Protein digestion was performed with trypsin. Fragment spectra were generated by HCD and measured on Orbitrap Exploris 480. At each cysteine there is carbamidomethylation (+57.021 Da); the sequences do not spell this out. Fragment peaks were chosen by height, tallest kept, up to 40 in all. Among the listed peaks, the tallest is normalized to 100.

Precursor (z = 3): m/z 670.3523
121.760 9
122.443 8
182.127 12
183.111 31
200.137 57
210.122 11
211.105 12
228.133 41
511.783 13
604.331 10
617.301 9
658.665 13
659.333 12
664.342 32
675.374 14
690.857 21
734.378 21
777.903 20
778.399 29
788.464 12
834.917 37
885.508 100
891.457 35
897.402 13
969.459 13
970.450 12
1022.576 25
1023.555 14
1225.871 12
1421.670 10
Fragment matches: 604.331 = y6, 675.374 = y7, 788.464 = y8, 885.508 = y9, 1022.576 = y10, 511.783 = y10^2+, 690.857 = y14^2+, 734.378 = y15^2+, 777.903 = y16^2+, 834.917 = y17^2+, 891.457 = y18^2+, 228.133 = b2, 210.122 = b2-H2O, 211.105 = b2-NH3, 969.459 = b10-H2O, 970.450 = b10-NH3, 659.333 = b13-NH3^2+, 200.137 = a2, 664.342 = precursor-H2O^3+, 778.399 = y16^2+ M+1
What it could be: {"QVINSSTDAAHPIAGITSAR": 0.99}
PTMs: none; Error: +0.6 ppm; Intensity explained: 80%; Bond coverage: 10 of 19; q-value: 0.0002; Order not shown by the fragments: Q1-V2, T7-A10, G15-R20